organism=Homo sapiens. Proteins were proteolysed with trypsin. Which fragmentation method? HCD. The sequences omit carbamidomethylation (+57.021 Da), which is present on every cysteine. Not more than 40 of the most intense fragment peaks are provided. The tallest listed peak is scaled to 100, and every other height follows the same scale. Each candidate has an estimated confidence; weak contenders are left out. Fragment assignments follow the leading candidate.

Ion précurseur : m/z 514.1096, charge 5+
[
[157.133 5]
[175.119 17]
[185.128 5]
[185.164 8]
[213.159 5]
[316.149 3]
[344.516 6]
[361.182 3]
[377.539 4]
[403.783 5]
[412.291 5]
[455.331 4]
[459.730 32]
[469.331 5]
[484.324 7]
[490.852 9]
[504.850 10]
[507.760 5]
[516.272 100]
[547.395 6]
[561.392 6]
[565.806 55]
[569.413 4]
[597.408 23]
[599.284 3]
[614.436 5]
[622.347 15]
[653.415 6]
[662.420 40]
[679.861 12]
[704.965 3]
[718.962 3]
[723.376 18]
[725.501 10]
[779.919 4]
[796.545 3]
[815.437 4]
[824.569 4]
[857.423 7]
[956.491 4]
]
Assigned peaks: 157.133 internal LA-CO; 175.119 y1; 185.128 internal LA; 185.164 internal VL-CO; 213.159 internal VL; 316.149 internal ISD; 344.516 y8(3+); 361.182 y3; 377.539 y9(3+); 403.783 b7-H2O(2+); 412.291 internal KVLA; 459.730 y7(2+); 469.331 b8(2+); 484.324 b4; 504.850 b9(2+); 507.760 y8-NH3(2+); 516.272 y8(2+); 561.392 b10(2+); 565.806 y9(2+); 569.413 a5; 597.408 b5; 599.284 y5; 622.347 y10(2+); 653.415 b12-H2O(2+); 662.420 b12(2+); 679.861 y11(2+); 718.962 b13(2+); 723.376 y12(2+); 725.501 b6; 779.919 y13(2+); 815.437 y14(2+); 824.569 b7
Suggested sequence: TRLLLKVLAISDLVIYRTHADR
Confidence: confident, 99%
Other contenders: none in contention
Mods: none
Formula: C116H200N34O31
Mass error: -0.1 ppm
Intensity explained: 91%
Protein match: Zinc finger FYVE domain-containing protein 1 (ZFYVE1, Q9HBF4)
Position in protein: 250-271
Organism: Homo sapiens
Stretches of unproven order: T1-L4, Y16-R17, T18-H19, A20-D21